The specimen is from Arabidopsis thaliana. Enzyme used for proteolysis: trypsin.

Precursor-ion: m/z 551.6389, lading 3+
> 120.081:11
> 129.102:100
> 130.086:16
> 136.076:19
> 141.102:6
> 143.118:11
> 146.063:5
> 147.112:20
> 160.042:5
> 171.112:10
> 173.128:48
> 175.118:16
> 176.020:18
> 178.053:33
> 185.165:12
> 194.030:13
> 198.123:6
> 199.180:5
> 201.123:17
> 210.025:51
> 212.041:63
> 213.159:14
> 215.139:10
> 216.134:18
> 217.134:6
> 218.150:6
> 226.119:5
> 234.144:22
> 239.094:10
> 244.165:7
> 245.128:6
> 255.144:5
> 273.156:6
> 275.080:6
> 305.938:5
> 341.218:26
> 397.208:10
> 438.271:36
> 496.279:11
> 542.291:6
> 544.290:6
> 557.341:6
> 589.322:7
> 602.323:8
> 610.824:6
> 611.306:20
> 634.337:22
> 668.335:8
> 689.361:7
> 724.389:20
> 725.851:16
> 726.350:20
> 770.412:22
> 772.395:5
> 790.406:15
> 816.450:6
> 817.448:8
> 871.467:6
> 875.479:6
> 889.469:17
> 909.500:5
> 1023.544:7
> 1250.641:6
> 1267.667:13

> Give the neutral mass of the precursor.
It comes to 1651.895 Da, via (m/z − 1.00728) × 3.

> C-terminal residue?
Lysine (K)

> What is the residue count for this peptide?
It contains 15 residues.

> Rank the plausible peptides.
- IGSKPFNGKLDVYSK (99%)

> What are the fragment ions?
y1 147.11
y2 234.14
y3 397.21
y4 496.28
y5 611.31
y6 724.39
y8 909.50
y9 1023.54
y11 1267.67
y11^2 634.34
y14^2 770.41
b2 171.11
y1-H2O 129.10
y1-NH3 130.09
y2-H2O 216.13
y11-NH3 1250.64
a2 143.12
GSK-H2O internal 255.14
GSK internal 273.16
PFNGK internal 544.29
immonium F 120.08
immonium Y 136.08

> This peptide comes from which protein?
Beta-D-glucopyranosyl abscisate beta-glucosidase (BGLU18, Q9SE50), residues 386 to 400; number of other genes with the same peptide: 2.